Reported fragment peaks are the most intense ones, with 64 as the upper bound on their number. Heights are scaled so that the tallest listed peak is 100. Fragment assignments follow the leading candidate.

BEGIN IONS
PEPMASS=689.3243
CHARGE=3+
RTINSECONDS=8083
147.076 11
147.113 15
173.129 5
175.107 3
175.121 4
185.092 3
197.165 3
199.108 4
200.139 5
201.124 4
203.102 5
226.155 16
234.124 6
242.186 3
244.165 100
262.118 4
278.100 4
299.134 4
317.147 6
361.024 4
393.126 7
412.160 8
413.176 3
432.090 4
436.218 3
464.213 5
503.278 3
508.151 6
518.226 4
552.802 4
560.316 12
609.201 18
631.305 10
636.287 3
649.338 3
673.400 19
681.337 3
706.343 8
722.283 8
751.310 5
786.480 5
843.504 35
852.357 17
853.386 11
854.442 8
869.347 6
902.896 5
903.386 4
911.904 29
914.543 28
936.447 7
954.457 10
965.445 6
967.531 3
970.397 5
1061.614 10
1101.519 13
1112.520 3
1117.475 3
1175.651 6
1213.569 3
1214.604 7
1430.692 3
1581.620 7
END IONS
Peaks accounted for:
mz,ion
147.113,y1
199.108,b4-NH3++
226.155,y2-H2O
242.186,b2
244.165,y2
278.100,int(C[Methylthio]K)
393.126,int(DC[Methylthio]K)
508.151,int(DC[Methylthio]KD)
636.287,y5
649.338,b11-H2O++
706.343,b6
751.310,y6
852.357,y7
902.896,b15-H2O++
903.386,b15-NH3++
911.904,b15++
936.447,b8-H2O
954.457,b8
965.445,y8
1101.519,b9
1112.520,y9
1213.569,y10
1214.604,b10
1430.692,b12
Matches:
- KIGDEYFTFITDC[Methylthio]KDPK - 0.99
Elemental formula: C93H140N20O29S2; Precursor error: -1.2 ppm; Backbone bonds with an ion: 10 of 16; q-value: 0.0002; Protein: T-complex protein 1 subunit gamma (CCT3, P49368); Residues: 354-370; Taxon: Homo sapiens; Precursor neutral mass: 2064.951 Da; Stretches of unproven order: K1-I2, G3-Y6, C13-D15
Probably mixed in: TTNFAGILSQGLR, charge 2, m/z 689.38; its peaks: y1 175.121, b2 203.102, b3 317.147, b4 464.213, y5 560.316, y6 673.400, y7 786.480, y8 843.504, y9 914.543, y10 1061.614, y11 1175.651

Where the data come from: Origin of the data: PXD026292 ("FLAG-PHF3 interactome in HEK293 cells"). Species sampled: Homo sapiens. Conditions of this sample: strain: HEK293T; material: cells (anti-FLAG immunoprecipitate); treatment: empty vector control; time: 48 h after transfection; extract: glycine eluate, trypsin digest. enzyme=trypsin. Acquisition: HCD on Q Exactive.